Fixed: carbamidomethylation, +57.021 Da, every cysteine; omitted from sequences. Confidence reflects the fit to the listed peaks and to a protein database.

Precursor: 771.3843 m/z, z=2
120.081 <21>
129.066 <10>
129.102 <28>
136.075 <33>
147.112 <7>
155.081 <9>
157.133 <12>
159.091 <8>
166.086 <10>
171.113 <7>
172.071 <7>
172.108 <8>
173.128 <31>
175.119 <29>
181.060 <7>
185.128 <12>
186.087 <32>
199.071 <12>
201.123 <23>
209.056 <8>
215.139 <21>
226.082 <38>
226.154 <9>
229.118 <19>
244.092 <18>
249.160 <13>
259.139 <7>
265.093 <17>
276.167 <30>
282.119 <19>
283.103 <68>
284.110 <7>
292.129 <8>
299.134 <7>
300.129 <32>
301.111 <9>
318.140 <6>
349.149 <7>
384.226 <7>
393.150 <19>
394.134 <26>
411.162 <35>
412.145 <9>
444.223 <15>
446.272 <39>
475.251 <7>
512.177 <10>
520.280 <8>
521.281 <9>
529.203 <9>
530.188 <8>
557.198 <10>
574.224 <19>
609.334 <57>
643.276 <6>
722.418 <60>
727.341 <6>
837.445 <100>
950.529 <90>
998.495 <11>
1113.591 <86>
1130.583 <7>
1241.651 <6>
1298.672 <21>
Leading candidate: ENGQYLDIYGITR
Reliability: near certain
Theoretical neutral mass: 1540.7522 Da
Species: Homo sapiens
What each peak is: [(175.119, "y1"), (276.167, "y2"), (446.272, "y4"), (609.334, "y5"), (722.418, "y6"), (837.445, "y7"), (950.529, "y8"), (1113.591, "y9"), (1241.651, "y10"), (1298.672, "y11"), (244.092, "b2"), (301.111, "b3"), (259.139, "y2-NH3"), (226.082, "b2-H2O"), (283.103, "b3-H2O"), (411.162, "b4-H2O"), (412.145, "b4-NH3"), (574.224, "b5-H2O"), (171.113, "internal-GI"), (172.071, "internal-NG"), (186.087, "internal-GQ"), (201.123, "internal-LD-CO"), (215.139, "internal-IT"), (229.118, "internal-LD"), (292.129, "internal-QY"), (300.129, "internal-NGQ"), (349.149, "internal-GQY"), (136.075, "imm(Y)")]

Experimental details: Source organism: Homo sapiens. Sample conditions: material: urine; clinical group: healthy; extract: protein fraction (ultrafiltration retentate, digested); fraction: fraction 3-5; method: LC-MS/MS, Q Exactive. The fragmentation method was HCD.